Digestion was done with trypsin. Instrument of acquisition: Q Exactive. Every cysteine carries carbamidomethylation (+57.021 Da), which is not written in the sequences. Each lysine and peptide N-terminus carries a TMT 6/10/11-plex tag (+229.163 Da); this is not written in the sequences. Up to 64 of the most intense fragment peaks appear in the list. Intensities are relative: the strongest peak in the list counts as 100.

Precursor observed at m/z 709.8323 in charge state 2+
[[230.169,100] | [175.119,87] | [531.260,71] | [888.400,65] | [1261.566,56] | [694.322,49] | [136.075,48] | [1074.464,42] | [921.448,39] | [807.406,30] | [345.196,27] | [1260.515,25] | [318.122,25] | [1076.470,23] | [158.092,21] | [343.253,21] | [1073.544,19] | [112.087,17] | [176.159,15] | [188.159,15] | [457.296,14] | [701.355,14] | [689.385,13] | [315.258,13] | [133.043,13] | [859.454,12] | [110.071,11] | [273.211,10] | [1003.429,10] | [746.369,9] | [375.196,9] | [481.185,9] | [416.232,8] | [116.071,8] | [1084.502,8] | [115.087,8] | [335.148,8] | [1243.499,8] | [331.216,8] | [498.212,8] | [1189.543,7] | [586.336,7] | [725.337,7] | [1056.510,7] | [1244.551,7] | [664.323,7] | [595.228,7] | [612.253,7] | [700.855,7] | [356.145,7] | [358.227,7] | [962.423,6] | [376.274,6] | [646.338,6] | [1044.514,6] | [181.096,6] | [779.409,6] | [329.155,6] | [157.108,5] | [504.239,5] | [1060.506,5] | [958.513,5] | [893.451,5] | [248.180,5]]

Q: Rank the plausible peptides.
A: DADYLNYCR
Estimated confidence: 99%

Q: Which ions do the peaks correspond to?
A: 112.087 = imm(R-NH3); 133.043 = imm(C(cam)); 136.075 = imm(Y); 157.108 = y1-H2O; 158.092 = y1-NH3; 175.119 = y1; 230.169 = whole tag; 318.122 = y2-NH3; 335.148 = y2; 345.196 = b1; 416.232 = b2; 481.185 = y3-NH3; 498.212 = y3; 531.260 = b3; 595.228 = y4-NH3; 612.253 = y4; 694.322 = b4; 725.337 = y5; 779.409 = a5; 807.406 = b5; 888.400 = y6; 893.451 = a6; 921.448 = b6; 1003.429 = y7; 1056.510 = a7; 1074.464 = y8; 1084.502 = b7; 1244.551 = b8

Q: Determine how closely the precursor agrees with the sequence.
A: Theoretical m/z = 709.8322, thus error = +0.1 ppm.

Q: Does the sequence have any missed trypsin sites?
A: None were missed.

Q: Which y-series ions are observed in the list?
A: y1, y2, y3, y4, y5, y6, y7 and y8.

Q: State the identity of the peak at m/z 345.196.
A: m/z 345.196, ion b1, the first residue (D), charge 1+.